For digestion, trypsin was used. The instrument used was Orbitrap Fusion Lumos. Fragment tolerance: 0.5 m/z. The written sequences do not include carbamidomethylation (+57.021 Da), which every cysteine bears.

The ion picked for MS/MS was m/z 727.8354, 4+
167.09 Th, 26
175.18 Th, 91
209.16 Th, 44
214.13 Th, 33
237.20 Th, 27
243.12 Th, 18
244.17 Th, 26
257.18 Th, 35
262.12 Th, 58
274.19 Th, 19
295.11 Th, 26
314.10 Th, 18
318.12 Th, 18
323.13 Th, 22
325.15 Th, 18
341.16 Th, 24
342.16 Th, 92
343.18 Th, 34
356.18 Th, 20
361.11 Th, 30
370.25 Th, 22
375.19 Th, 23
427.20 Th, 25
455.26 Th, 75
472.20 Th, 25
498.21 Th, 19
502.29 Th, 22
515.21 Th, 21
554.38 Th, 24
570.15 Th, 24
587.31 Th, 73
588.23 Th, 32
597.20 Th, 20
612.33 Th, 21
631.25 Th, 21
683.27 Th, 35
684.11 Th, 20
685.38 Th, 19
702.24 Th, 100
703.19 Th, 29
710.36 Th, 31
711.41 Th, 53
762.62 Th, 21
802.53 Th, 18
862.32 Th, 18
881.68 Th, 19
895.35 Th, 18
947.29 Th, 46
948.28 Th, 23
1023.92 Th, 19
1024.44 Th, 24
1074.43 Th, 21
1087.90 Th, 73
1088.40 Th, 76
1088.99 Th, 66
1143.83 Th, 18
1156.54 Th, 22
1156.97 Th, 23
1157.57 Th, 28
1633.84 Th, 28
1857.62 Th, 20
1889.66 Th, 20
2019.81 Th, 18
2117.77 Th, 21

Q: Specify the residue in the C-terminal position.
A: K (lysine).

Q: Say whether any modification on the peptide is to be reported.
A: No, nothing to report.

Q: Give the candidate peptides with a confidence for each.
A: RGEEDDTSGHYLRDSAQEAGHHVVDK
Reliability: 99%

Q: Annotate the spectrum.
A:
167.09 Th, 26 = unknown
175.18 Th, 91 = unknown
209.16 Th, 44 = unknown
214.13 Th, 33 = b2
237.20 Th, 27 = unknown
243.12 Th, 18 = unknown
244.17 Th, 26 = y2-H2O
257.18 Th, 35 = unknown
262.12 Th, 58 = y2
274.19 Th, 19 = unknown
295.11 Th, 26 = unknown
314.10 Th, 18 = unknown
318.12 Th, 18 = unknown
323.13 Th, 22 = unknown
325.15 Th, 18 = b3-H2O
341.16 Th, 24 = unknown
342.16 Th, 92 = unknown
343.18 Th, 34 = unknown
356.18 Th, 20 = unknown
361.11 Th, 30 = y3
370.25 Th, 22 = unknown
375.19 Th, 23 = unknown
427.20 Th, 25 = unknown
455.26 Th, 75 = b4-NH3
472.20 Th, 25 = b4
498.21 Th, 19 = unknown
502.29 Th, 22 = unknown
515.21 Th, 21 = unknown
554.38 Th, 24 = unknown
570.15 Th, 24 = b5-NH3
587.31 Th, 73 = b5
588.23 Th, 32 = b5 isotope
597.20 Th, 20 = y5 or b16 3+
612.33 Th, 21 = unknown
631.25 Th, 21 = unknown
683.27 Th, 35 = b18 3+
684.11 Th, 20 = unknown
685.38 Th, 19 = unknown
702.24 Th, 100 = b6
703.19 Th, 29 = b6 isotope
710.36 Th, 31 = unknown
711.41 Th, 53 = unknown
762.62 Th, 21 = unknown
802.53 Th, 18 = unknown
862.32 Th, 18 = a8 or y8
881.68 Th, 19 = unknown
895.35 Th, 18 = b16 2+
947.29 Th, 46 = b9
948.28 Th, 23 = b9 isotope
1023.92 Th, 19 = unknown
1024.44 Th, 24 = b18 2+
1074.43 Th, 21 = unknown
1087.90 Th, 73 = unknown
1088.40 Th, 76 = b20 2+
1088.99 Th, 66 = unknown
1143.83 Th, 18 = unknown
1156.54 Th, 22 = unknown
1156.97 Th, 23 = b21 2+
1157.57 Th, 28 = unknown
1633.84 Th, 28 = unknown
1857.62 Th, 20 = unknown
1889.66 Th, 20 = unknown
2019.81 Th, 18 = unknown
2117.77 Th, 21 = b19

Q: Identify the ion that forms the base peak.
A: The signal at m/z 702.24 corresponds to b6, namely the first 6 residues (RGEEDD), charge 1+.

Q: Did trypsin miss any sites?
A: 2 in total, after R1 and R13.